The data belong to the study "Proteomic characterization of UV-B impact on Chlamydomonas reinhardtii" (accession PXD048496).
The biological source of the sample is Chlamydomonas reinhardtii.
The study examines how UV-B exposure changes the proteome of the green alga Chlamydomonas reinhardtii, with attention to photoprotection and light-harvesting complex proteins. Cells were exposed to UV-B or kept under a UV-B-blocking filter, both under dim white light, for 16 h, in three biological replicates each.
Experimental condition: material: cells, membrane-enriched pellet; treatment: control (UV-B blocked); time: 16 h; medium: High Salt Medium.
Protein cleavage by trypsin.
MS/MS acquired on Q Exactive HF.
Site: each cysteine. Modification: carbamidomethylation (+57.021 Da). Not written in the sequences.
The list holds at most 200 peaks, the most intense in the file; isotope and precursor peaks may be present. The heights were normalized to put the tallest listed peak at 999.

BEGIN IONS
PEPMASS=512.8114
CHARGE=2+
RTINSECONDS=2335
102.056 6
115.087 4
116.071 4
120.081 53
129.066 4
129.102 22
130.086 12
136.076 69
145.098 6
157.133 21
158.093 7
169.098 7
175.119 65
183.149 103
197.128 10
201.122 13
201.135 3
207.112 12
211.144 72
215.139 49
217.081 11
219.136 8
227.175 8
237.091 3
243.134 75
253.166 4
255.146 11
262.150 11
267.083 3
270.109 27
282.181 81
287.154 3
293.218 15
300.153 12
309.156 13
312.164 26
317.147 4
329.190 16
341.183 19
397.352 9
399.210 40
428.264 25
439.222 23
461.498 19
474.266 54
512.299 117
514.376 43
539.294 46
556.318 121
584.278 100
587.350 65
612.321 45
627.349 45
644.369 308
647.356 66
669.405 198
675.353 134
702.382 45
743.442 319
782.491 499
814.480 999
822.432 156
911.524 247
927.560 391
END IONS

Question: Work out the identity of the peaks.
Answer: 102.056 imm. E; 158.093 y1-NH3+; 175.119 y1+; 215.139 a2+; 243.134 b2+; 255.146 y2-NH3+; 312.164 y3-NH3+; 329.190 y3+; 428.264 y4+; 539.294 y5-NH3+; 556.318 y5+; 669.405 y6+; 782.491 y7+; 911.524 y8+

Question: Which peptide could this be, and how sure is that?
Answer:
* IELLQVGPR (0.99)

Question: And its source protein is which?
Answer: Mini-eyespot (MIN1, Q6SR86), residues 67 to 75.

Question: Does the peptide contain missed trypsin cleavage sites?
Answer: There are none.